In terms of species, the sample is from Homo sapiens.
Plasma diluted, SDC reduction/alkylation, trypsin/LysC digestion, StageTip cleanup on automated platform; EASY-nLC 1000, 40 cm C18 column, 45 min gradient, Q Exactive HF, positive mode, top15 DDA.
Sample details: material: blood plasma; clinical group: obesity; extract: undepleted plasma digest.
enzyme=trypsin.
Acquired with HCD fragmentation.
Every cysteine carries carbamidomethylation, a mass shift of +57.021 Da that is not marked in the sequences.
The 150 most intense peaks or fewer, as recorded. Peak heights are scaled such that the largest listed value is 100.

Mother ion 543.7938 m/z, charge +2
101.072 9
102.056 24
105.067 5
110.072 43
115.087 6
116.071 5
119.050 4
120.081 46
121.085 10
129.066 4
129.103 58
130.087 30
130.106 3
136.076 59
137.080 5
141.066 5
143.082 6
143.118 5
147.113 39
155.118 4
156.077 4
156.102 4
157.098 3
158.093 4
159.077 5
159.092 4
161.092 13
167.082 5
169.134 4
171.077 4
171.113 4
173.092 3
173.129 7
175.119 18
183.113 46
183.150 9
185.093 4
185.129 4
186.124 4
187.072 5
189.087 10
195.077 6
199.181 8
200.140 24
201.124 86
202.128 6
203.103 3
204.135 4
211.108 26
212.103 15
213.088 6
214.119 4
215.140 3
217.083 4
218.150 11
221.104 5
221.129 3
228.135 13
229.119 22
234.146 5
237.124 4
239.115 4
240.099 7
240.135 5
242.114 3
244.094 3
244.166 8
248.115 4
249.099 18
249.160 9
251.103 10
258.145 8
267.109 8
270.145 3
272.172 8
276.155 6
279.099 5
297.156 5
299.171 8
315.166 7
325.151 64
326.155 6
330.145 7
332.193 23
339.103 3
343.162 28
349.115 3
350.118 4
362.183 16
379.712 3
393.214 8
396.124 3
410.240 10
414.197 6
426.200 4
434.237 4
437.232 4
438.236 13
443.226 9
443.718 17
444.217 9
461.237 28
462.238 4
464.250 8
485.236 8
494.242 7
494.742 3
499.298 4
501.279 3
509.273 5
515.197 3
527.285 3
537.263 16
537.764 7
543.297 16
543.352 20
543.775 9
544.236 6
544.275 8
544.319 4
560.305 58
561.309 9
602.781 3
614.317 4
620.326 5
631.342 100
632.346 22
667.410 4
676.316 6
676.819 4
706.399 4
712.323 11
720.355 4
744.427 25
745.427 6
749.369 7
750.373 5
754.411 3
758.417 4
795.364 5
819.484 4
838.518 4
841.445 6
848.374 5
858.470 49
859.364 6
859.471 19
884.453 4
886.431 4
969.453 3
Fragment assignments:
* 102.056 = a1
* 129.103 = y1-H2O
* 130.087 = y1-NH3
* 130.106 = y1-H2O M+1
* 143.118 = internal AV-CO
* 147.113 = y1
* 171.113 = internal AV
* 185.129 = internal LA
* 186.124 = internal VN-CO
* 200.140 = y2-H2O
* 201.124 = a2
* 202.128 = a2 M+1
* 211.108 = b2-H2O
* 214.119 = internal VN
* 218.150 = y2
* 228.135 = internal NL
* 229.119 = b2
* 244.094 = internal Q(+0.98)N
* 299.171 = internal NLA
* 315.166 = a3
* 325.151 = b3-H2O
* 326.155 = b3-H2O M+1
* 332.193 = y3
* 343.162 = b3
* 414.197 = internal AVQ(+0.98)N
* 438.236 = b4-H2O
* 443.226 = y4-H2O
* 461.237 = y4
* 462.238 = y4 M+1
* 509.273 = b5-H2O
* 527.285 = b5
* 560.305 = y5
* 561.309 = y5 M+1
* 614.317 = y6-NH3
* 631.342 = y6
* 632.346 = y6 M+1
* 744.427 = y7
* 745.427 = y7 M+1
* 841.445 = y8-NH3
* 858.470 = y8
* 859.471 = y8 M+1
Proposed sequence: EVNLAVQ(+0.98)NAK (prob. 0.99)
Chemical formula: C46H79N13O17; Calculated mass: 1085.5717 Da; Cleavages seen: 8 of 9; Protein: 4-trimethylaminobutyraldehyde dehydrogenase (ALDH9A1, P49189); Location: 50-59; Species: Homo sapiens; Precursor neutral mass: 1085.573 Da